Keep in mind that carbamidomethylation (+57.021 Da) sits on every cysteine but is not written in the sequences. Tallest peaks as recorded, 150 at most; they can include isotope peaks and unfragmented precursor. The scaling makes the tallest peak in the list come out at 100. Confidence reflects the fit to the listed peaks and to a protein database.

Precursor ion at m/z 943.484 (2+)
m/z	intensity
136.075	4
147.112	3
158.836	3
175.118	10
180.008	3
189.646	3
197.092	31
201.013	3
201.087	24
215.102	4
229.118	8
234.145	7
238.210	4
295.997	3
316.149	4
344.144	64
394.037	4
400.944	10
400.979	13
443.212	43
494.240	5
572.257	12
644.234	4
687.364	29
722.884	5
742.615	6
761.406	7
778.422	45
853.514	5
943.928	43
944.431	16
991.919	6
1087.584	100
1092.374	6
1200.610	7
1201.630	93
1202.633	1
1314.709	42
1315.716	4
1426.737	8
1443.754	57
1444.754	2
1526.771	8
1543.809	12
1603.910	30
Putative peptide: [Acetyl]-TAEVEINPFRPGGELSK [0.99]
PTMs: acetylation on the N-terminus; Chemical formula: C83H132N22O28; Matched intensity: 67%; Bonds covered: 9 of 16; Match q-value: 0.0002; Taxon: Schistosoma mansoni; Order not fixed by the main ion series: T1-A2, P8-R10, P11-L15
Explained peaks: 147.112 is y1, 197.092 is b2-H2O, 201.087 is internal AE, 215.102 is b2, 229.118 is internal EV, 234.145 is y2, 316.149 is a3, 344.144 is b3, 443.212 is b4, 572.257 is b5, 687.364 is y7, 1087.584 is y10, 1201.630 is y11, 1202.633 is y11 13C, 1314.709 is y12, 1315.716 is y12 13C, 1426.737 is y13-NH3, 1443.754 is y13, 1444.754 is y13 13C

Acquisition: Organism of origin: Schistosoma mansoni. Sample conditions: material: esophageal fragment of adult worm; time: adult, 45 days after mouse infection. The peptides come from proteins digested with trypsin. Analysis was carried out on Q Exactive HF.